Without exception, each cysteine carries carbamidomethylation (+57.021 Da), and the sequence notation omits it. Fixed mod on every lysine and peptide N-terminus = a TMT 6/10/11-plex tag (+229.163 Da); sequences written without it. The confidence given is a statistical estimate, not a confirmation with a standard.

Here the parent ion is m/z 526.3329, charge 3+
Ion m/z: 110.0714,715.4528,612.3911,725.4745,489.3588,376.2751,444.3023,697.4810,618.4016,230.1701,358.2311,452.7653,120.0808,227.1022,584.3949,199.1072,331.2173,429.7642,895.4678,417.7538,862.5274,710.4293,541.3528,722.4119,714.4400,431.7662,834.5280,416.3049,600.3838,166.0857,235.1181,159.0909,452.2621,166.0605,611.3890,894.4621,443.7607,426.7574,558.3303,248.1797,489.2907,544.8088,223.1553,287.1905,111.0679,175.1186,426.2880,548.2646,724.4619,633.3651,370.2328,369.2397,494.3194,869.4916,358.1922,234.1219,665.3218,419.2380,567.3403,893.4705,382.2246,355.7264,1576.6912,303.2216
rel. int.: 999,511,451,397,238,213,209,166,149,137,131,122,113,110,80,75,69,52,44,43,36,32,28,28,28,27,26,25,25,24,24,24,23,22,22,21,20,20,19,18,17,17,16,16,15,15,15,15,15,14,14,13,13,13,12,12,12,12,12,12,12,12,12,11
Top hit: TLPALHPEIK
Posterior probability: 99%
Modifications: only the fixed ones; Molecular formula: C68[13C]8H127N15[15N]2O18; Mass error: +0.9 ppm; Share of listed intensity explained: 81%; Cleavages seen: 9 of 9; Source protein: Activating signal cointegrator 1 complex subunit 2 (ASCC2, A0A8V0X7H4); Species: Gallus gallus
Explained peaks:
110.0714	imm H
199.1072	int PE-CO
227.1022	int PE
230.1701	whole tag
235.1181	int HP
303.2216	a_1
331.2173	b_1
358.2311	y_4^2+
376.2751	y_1
416.3049	a_2
417.7538	y_5-H2O^2+
419.2380	int PALH
426.2880	b_2-H2O
426.7574	y_5^2+
431.7662	b_6^2+
444.3023	b_2
489.3588	y_2
541.3528	b_3
584.3949	a_4
612.3911	b_4
618.4016	y_3
697.4810	a_5
715.4528	y_4
725.4745	b_5
862.5274	b_6

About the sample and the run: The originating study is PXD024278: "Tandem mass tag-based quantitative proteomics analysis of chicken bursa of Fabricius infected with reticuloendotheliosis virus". The sample analysed here came from Gallus gallus. The sample: strain: specific-pathogen-free chicken; material: bursa of Fabricius; fraction: 8. Protease: trypsin. Instrument: Q Exactive Plus, HCD.